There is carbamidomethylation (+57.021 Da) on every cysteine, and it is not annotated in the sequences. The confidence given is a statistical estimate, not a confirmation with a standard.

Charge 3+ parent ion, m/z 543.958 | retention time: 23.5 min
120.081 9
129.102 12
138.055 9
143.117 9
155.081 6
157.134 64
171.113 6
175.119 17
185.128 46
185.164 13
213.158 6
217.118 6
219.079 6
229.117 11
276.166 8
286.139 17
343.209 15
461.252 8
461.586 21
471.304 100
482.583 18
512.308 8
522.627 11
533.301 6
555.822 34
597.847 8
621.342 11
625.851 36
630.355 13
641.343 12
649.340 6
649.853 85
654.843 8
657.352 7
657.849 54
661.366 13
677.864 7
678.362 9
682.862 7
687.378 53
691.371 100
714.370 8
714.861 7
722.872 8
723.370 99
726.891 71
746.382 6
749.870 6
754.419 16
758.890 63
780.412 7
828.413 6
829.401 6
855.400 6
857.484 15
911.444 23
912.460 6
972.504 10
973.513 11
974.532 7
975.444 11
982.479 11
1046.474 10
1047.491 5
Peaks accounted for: 175.119 y1 +R | 343.209 y3 +PA | 471.304 y4 +K | 754.419 y7 +PAD | 512.308 y9^2 +LR | 555.822 y10^2 +S | 621.342 y11^2 +M | 649.853 y12^2 +G | 723.370 y13^2 +M[+15.9949] | 482.583 y13^3 | 758.890 y14^2 +A | 185.128 b2 +LA | 641.343 y12-NH3^2 | 691.371 y13-CH4SO^2 | 714.370 y13-H2O^2 | 714.861 y13-NH3^2 | 726.891 y14-CH4SO^2 | 157.134 a2 | 522.627 prec-CH4SO^3 | 219.079 int. AM[+15.9949]
Possible identities:
- LAM[+15.9949]GMSLRPADKPAR 90%
- LAMGM[+15.9949]SLRPADKPAR 10%
Elemental formula: C68H120N22O20S2
Calculated mass: 1628.8491 Da
Bonds covered: 10 of 14
Protein's organism: Anaerostipes caccae
Order not fixed by the main ion series: L7-R8, P9-D11, P13-A14

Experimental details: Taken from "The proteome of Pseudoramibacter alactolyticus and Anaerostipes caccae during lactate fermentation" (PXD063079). Species listed for the study: Anaerostipes caccae and Pseudoramibacter alactolyticus. Sample details: material: cells; time: mid-exponential phase. The proteins underwent trypsin digestion. Peptides were fragmented with HCD and the spectra were recorded on Q Exactive.